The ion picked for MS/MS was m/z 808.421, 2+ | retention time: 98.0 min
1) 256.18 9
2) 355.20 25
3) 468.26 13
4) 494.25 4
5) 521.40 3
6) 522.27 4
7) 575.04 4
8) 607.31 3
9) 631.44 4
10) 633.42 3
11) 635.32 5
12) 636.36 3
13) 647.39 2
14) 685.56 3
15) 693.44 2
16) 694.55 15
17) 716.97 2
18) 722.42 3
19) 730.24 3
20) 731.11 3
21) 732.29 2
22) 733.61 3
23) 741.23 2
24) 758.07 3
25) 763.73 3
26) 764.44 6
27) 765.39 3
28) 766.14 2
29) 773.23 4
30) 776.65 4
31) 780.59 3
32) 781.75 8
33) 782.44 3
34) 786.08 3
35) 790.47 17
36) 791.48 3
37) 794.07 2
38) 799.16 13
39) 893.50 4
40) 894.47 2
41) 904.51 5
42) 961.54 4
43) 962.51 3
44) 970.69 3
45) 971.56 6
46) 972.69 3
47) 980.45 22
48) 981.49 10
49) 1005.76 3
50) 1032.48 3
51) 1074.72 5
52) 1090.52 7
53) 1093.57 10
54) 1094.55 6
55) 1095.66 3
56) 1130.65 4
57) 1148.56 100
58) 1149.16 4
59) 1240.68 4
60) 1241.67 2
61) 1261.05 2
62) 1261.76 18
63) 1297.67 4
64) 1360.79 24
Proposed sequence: [+57.0215]-VVVIPTDEESMIAR 0.40
Precursor neutral mass: 1614.827 Da
Assigned peaks:
1) 256.18 9 [b(2)]
2) 355.20 25 [b(3)]
3) 468.26 13 [b(4)]
4) 494.25 4 [?]
5) 521.40 3 [?]
6) 522.27 4 [?]
7) 575.04 4 [?]
8) 607.31 3 [?]
9) 631.44 4 [y(11) 2+]
10) 633.42 3 [?]
11) 635.32 5 [?]
12) 636.36 3 [?]
13) 647.39 2 [?]
14) 685.56 3 [?]
15) 693.44 2 [?]
16) 694.55 15 [?]
17) 716.97 2 [?]
18) 722.42 3 [?]
19) 730.24 3 [?]
20) 731.11 3 [?]
21) 732.29 2 [?]
22) 733.61 3 [?]
23) 741.23 2 [?]
24) 758.07 3 [?]
25) 763.73 3 [?]
26) 764.44 6 [?]
27) 765.39 3 [?]
28) 766.14 2 [?]
29) 773.23 4 [?]
30) 776.65 4 [?]
31) 780.59 3 [?]
32) 781.75 8 [b(7)]
33) 782.44 3 [?]
34) 786.08 3 [?]
35) 790.47 17 [?]
36) 791.48 3 [?]
37) 794.07 2 [?]
38) 799.16 13 [p-H2O 2+]
39) 893.50 4 [?]
40) 894.47 2 [?]
41) 904.51 5 [?]
42) 961.54 4 [?]
43) 962.51 3 [?]
44) 970.69 3 [?]
45) 971.56 6 [?]
46) 972.69 3 [?]
47) 980.45 22 [?]
48) 981.49 10 [?]
49) 1005.76 3 [?]
50) 1032.48 3 [?]
51) 1074.72 5 [?]
52) 1090.52 7 [?]
53) 1093.57 10 [?]
54) 1094.55 6 [?]
55) 1095.66 3 [?]
56) 1130.65 4 [y(10)-H2O]
57) 1148.56 100 [y(10)]
58) 1149.16 4 [?]
59) 1240.68 4 [?]
60) 1241.67 2 [?]
61) 1261.05 2 [?]
62) 1261.76 18 [y(11)]
63) 1297.67 4 [?]
64) 1360.79 24 [y(12)]

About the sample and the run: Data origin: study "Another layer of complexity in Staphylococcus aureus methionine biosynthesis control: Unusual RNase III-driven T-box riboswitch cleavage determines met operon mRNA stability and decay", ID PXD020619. Biological source: Staphylococcus aureus subsp. aureus str. Newman. The digest was prepared with trypsin. The fragments were produced by CID. Fragment tolerance: 0.5 m/z.